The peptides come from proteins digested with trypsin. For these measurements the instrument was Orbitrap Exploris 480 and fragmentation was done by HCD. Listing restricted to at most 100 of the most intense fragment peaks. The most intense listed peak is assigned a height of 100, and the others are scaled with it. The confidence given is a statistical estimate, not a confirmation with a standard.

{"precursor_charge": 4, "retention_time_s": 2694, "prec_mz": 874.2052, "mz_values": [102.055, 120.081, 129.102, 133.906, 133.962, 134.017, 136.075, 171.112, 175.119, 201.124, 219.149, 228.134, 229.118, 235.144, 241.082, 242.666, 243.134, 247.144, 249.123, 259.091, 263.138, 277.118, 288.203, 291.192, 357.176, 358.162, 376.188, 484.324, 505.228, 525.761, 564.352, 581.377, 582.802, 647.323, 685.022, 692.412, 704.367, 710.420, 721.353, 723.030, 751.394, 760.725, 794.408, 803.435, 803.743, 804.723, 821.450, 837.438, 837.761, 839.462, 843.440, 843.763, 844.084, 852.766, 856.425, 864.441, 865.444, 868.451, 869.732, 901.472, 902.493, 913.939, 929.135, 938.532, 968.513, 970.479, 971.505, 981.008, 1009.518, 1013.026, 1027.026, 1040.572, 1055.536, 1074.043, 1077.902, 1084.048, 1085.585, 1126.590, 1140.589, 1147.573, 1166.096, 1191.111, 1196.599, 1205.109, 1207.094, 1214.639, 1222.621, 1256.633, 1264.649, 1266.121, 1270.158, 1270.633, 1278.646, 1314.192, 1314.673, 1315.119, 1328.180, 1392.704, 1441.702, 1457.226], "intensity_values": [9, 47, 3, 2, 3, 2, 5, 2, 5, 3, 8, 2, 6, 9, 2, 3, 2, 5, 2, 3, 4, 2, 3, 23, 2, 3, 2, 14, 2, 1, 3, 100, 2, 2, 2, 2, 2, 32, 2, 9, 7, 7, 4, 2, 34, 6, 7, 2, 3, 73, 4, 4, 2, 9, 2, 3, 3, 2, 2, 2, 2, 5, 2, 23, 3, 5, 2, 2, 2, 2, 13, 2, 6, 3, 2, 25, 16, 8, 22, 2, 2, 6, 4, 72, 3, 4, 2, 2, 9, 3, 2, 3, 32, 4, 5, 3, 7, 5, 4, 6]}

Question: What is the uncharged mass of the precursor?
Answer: With 1.00728 as the proton mass, (m/z − 1.00728) × 4 = 3492.792 Da.

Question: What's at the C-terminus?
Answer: It is arginine (R).

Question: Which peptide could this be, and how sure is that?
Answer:
#1 YVADRMKWLYDNRDLIGGLEFVEEPPVLR | 0.99

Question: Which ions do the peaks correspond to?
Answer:
immonium E: 102.055
immonium F: 120.081
immonium Y: 136.075
internal VA: 171.112
y1: 175.119
internal DL-CO: 201.124
internal FV-CO: 219.149
internal IGG: 228.134
internal DL: 229.118
a2: 235.144
internal EE-H2O: 241.082
y4++: 242.666
internal LE: 243.134
internal FV: 247.144
internal EF-CO: 249.123
internal EE: 259.091
b2: 263.138
internal EF: 277.118
y2: 288.203
y5++: 291.192
internal GGLE: 357.176
internal VEE: 358.162
internal EFV: 376.188
y4: 484.324
internal EFVE: 505.228
b8++: 525.761
y5-NH3: 564.352
y5: 581.377
b15+++: 647.323
b16+++: 685.022
y6-H2O: 692.412
y6: 710.420
b11++: 721.353
b18+++: 723.030
b19+++: 760.725
b20+++: 803.743
y7-H2O: 821.450
y7: 839.462
b21+++: 852.766
b13++: 856.425
b7: 864.441
b14++: 913.939
y8: 938.532
b15++: 970.479
b16++: 1027.026
b17++: 1055.536
y27+++: 1077.902
b18++: 1084.048
y9: 1085.585
b19++: 1140.589
y20++: 1166.096
b20-NH3++: 1196.599
b20++: 1205.109
y10: 1214.639
b21++: 1278.646
b22++: 1328.180
b23++: 1392.704
b11: 1441.702
b24++: 1457.226

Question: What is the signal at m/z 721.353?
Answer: Peak at m/z 721.353, assigned b11++: the first 11 residues (YVADRMKWLYD), charge 2+.

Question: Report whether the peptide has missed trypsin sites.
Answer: Total missed: 3 (after R5, K7 and R13).

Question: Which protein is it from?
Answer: Tryptophanase (Amuc_1995, B2UP35), residues 431 to 459.

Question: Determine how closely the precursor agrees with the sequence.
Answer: Referenced to the computed m/z of 874.2039, the error is +1.5 ppm.